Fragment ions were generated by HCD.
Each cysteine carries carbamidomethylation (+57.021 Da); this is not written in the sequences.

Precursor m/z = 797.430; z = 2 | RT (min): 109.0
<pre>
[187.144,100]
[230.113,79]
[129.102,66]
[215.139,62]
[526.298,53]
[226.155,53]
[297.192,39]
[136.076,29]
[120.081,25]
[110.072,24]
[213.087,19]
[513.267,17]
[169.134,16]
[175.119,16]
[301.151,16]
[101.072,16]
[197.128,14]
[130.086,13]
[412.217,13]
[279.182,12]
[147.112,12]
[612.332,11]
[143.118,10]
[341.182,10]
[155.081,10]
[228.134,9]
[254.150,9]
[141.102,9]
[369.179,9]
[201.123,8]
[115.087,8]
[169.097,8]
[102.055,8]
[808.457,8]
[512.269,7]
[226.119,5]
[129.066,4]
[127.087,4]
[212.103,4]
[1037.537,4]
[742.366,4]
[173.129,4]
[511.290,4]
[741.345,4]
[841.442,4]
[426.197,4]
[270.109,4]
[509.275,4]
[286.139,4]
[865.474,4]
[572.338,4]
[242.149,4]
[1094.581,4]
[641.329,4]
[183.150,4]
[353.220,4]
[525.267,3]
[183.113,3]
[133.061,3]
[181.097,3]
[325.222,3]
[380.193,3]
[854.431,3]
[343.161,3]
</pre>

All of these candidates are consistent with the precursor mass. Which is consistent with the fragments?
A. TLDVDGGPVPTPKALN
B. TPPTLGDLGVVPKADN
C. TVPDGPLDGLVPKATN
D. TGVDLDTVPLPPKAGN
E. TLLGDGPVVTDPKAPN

Answer: E
The number of matched b and y ions is 3 for A, 1 for B, 2 for C, 1 for D and 9 for E.

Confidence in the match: 0.99
Assigned peaks:
ion	m/z
y1	133.06
y2	230.11
y3	301.15
y5	526.30
y6	641.33
y7	742.37
y8	841.44
y11	1094.58
b2	215.14
y2-H2O	212.10
y2-NH3	213.09
y4-NH3	412.22
y5-NH3	509.28
b2-H2O	197.13
a2	187.14
internal GP-CO	127.09
internal AP-CO	141.10
internal GP	155.08
internal AP	169.10
internal VT-CO	173.13
internal VT-H2O	183.11
internal VT	201.12
internal PK	226.16
internal GPV	254.15
internal DGP	270.11
internal LGD	286.14
internal PKA	297.19
internal DPK	341.18
internal LGDG	343.16
internal GPVV	353.22
internal DGPV	369.18
internal PVVTD	512.27